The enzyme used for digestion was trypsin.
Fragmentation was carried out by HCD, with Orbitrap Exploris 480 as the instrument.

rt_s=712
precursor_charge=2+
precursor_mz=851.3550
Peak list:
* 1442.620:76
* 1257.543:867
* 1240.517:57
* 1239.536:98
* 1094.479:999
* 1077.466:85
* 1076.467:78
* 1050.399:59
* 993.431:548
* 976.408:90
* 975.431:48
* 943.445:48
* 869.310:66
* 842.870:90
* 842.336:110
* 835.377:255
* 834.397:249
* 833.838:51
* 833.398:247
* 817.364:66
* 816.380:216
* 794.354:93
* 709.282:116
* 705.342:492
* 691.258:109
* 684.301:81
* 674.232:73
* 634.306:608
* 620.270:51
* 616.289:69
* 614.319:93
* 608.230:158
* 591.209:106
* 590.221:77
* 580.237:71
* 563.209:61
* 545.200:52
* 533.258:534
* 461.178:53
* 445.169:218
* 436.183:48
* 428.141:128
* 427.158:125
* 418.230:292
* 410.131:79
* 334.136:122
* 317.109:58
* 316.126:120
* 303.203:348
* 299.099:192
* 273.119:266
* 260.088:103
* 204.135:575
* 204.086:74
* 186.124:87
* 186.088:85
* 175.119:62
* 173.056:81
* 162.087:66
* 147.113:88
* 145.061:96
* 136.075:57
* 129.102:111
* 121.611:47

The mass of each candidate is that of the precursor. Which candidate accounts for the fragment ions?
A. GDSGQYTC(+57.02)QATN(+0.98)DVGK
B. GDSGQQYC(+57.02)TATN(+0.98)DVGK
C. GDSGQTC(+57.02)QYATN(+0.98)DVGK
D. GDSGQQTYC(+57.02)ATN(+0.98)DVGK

Select A (GDSGQYTC(+57.02)QATN(+0.98)DVGK). Matched b and y ions stand at 19 for A, 13 for B, 13 for C and 13 for D.

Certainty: almost certain
Peak assignments: y10 at 1094.479; y11 at 1257.543; y6 at 634.306; y2 at 204.135; y9 at 993.431; y5 at 533.258; y7 at 705.342; y3 at 303.203; y4 at 418.230; int SGQ at 273.119; y8 isotope at 834.397; y8 at 833.398; b5 at 445.169; y8-NH3 at 816.380; b4-H2O at 299.099; b6 at 608.230; b5-NH3 at 428.141; b5-H2O at 427.158; b7 at 709.282; y1-H2O at 129.102; b6-NH3 at 591.209; b3 at 260.088; y11-H2O at 1239.536; a2 at 145.061; y9-NH3 at 976.408; y1 at 147.113; y2-H2O at 186.124; int GQ at 186.088; y10-H2O isotope at 1077.466; b2 at 173.056; y12-H2O^2+ at 684.301; y10-H2O at 1076.467; b6-H2O at 590.221; y13 at 1442.620; a6 at 580.237; y6-H2O at 616.289; b8 at 869.310; b10-H2O at 1050.399; b4 at 317.109; y11-NH3 at 1240.517; Imm-Y at 136.075; int TC(+57.02)QA at 461.178; y11-H2O^2+ at 620.270; int SGQY at 436.183